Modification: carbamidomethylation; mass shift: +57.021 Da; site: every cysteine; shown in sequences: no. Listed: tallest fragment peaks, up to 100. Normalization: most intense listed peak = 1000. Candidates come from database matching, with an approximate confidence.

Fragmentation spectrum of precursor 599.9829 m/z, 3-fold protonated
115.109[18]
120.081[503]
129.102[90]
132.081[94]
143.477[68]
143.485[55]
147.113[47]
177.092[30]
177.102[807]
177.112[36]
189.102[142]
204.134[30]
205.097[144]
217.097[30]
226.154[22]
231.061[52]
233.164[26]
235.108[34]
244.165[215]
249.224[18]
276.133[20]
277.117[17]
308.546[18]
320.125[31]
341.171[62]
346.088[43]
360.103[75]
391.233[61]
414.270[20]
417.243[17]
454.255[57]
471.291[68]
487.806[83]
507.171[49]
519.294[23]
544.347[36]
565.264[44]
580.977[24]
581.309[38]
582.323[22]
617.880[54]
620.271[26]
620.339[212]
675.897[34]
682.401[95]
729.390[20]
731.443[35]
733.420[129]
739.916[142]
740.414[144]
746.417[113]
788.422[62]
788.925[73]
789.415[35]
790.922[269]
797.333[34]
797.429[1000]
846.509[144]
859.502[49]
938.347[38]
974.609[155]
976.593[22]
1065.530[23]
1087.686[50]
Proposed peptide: no peptide assigned

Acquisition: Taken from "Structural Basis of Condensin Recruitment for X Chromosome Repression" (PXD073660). Sample organism: Caenorhabditis elegans. Recorded for this sample: treatment: BS3 cross-linking; dose: 0.5 mM BS3; extract: in-gel trypsin digest of cross-linked bands. Protease: trypsin. What were the spectra measured on? Orbitrap Ascend.